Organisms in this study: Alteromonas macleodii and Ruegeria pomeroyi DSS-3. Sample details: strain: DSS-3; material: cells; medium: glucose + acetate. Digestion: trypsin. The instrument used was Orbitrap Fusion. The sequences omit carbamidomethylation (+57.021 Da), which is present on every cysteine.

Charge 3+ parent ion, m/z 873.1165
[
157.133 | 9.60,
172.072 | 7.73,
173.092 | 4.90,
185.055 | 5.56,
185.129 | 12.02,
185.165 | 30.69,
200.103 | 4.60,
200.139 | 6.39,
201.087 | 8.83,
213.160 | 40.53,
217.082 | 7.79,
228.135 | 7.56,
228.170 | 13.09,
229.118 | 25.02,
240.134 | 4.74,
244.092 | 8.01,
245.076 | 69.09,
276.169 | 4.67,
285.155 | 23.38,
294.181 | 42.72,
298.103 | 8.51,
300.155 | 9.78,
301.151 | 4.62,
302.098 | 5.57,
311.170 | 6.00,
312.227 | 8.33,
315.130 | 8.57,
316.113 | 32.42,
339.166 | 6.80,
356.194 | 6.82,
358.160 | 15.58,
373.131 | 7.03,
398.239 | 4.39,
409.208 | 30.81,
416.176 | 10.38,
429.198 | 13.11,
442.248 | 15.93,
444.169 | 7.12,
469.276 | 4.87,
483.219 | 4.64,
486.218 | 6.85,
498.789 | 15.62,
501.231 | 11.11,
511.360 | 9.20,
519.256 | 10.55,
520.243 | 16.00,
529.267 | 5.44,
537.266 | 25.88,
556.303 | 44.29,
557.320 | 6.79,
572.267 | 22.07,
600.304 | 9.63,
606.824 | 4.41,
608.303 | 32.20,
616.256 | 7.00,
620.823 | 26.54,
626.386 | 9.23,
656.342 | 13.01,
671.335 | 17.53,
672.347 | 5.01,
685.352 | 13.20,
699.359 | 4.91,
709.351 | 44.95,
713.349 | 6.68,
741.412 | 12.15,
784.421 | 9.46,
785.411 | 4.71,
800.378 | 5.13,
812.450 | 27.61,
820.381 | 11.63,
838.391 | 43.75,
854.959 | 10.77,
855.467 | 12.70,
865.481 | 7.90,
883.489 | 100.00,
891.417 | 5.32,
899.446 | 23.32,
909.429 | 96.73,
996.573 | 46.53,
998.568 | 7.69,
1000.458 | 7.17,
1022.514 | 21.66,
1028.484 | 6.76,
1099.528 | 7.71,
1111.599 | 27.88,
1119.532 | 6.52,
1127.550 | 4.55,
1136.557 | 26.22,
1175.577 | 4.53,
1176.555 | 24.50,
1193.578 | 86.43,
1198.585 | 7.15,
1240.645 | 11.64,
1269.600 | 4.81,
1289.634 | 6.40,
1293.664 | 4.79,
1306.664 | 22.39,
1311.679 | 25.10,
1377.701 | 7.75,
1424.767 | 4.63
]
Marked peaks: 294.181 (y2 +FK), 409.208 (y3 +D), 537.266 (y4 +Q), 608.303 (y5 +A), 709.351 (y6 +T), 838.391 (y7 +E), 909.429 (y8 +A), 1022.514 (y9 +L), 1136.557 (y10 +N), 1193.578 (y11 +G), 1306.664 (y12 +L), 1377.701 (y13 +A), 213.160 (b2 +LV), 312.227 (b3 +V), 511.360 (b5 +KA), 626.386 (b6 +D), 741.412 (b7 +D), 812.450 (b8 +A), 883.489 (b9 +A), 442.248 (b9^2), 996.573 (b10 +I), 498.789 (b10^2), 1111.599 (b11 +D), 556.303 (b11^2), 1240.645 (b12 +E), 620.823 (b12^2), 1311.679 (b13 +A), 656.342 (b13^2), 1424.767 (b14 +L), 854.959 (b17^2 +GNL), 276.169 (y2-H2O), 519.256 (y4-H2O), 520.243 (y4-NH3), 820.381 (y7-H2O), 891.417 (y8-H2O), 1119.532 (y10-NH3), 1175.577 (y11-H2O), 1176.555 (y11-NH3), 1289.634 (y12-NH3), 865.481 (b9-H2O), 1293.664 (b13-H2O), 185.165 (a2), 157.133 (internal AI-CO), 172.072 (internal GN), 173.092 (internal TA), 185.129 (internal AI), 200.103 (internal AQ), 200.139 (internal KA), 201.087 (internal EA), 217.082 (internal DE-CO), 228.135 (internal NL), 228.170 (internal VK), 229.118 (internal ID), 244.092 (internal QD), 245.076 (internal DE), 285.155 (internal LGN), 298.103 (internal DEA-H2O), 300.155 (internal AID), 301.151 (internal TAQ), 302.098 (internal ADD), 315.130 (internal AQD), 316.113 (internal DEA), 356.194 (internal ALGN), 358.160 (internal IDE), 398.239 (internal LGNL), 416.176 (internal TAQD), 429.198 (internal AIDE), 855.467 (b17^2+i)
Candidate: LVVKADDAAIDEALGNLAETAQDFK (very high, 99%)
Modifications: none | Matched intensity: 85% | Cleavages seen: 21 of 24 | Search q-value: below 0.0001 | Protein match: Trigger factor (tig, Q5LR43) | Residues: 130-154